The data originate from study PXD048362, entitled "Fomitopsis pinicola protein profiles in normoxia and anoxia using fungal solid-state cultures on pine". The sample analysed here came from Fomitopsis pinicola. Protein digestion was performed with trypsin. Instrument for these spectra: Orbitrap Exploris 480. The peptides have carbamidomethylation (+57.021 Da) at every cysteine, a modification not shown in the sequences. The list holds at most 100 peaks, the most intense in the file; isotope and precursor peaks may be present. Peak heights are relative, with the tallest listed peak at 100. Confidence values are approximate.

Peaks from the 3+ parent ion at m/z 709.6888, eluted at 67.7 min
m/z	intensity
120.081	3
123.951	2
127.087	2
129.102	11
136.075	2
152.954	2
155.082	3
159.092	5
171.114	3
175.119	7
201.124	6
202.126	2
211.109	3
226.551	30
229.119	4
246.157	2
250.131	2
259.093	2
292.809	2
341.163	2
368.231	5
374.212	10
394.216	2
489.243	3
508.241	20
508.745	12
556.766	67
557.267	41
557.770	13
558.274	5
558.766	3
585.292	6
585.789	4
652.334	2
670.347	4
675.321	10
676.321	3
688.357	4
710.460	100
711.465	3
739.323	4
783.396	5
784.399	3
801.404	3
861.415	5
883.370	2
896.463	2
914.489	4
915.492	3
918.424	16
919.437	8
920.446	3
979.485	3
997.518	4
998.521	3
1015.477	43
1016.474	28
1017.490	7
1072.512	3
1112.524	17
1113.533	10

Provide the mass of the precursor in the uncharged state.
M = (m/z − 1.00728) × 3 = 2126.045 Da.

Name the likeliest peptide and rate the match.
* EVVKEESLTPPGWWDQAR [confident]

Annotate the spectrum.
y1 +R = 175.119 | y2 +A = 246.157 | y3 +Q = 374.212 | y4 +D = 489.243 | y5 +W = 675.321 | y6 +W = 861.415 | y7 +G = 918.424 | y8 +P = 1015.477 | y8^2+ = 508.241 | y9 +P = 1112.524 | y9^2+ = 556.766 | b2 +EV = 229.119 | b7 = 801.404 | b8 +L = 914.489 | b2-H2O = 211.109 | b7-H2O = 783.396 | b8-H2O = 896.463 | b9-H2O = 997.518 | a2 = 201.124 | internal PG-CO = 127.087 | internal PG = 155.082 | internal EE = 259.093 | internal PGW = 341.163 | internal PPGWWD = 739.323 | immonium W = 159.092 | y8^2+ M+1 = 508.745 | y9^2+ M+1 = 557.267 | y9^2+ M+2 = 557.770 | y9^2+ M+3 = 558.274 | y5 M+1 = 676.321 | b7-H2O M+1 = 784.399 | b8 M+1 = 915.492 | b9-H2O M+1 = 998.521 | y8 M+1 = 1016.474 | y9 M+1 = 1113.533

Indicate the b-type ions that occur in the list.
b2, b7 and b8.

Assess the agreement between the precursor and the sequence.
The calculated m/z comes out at 709.6884, for an error of +0.6 ppm.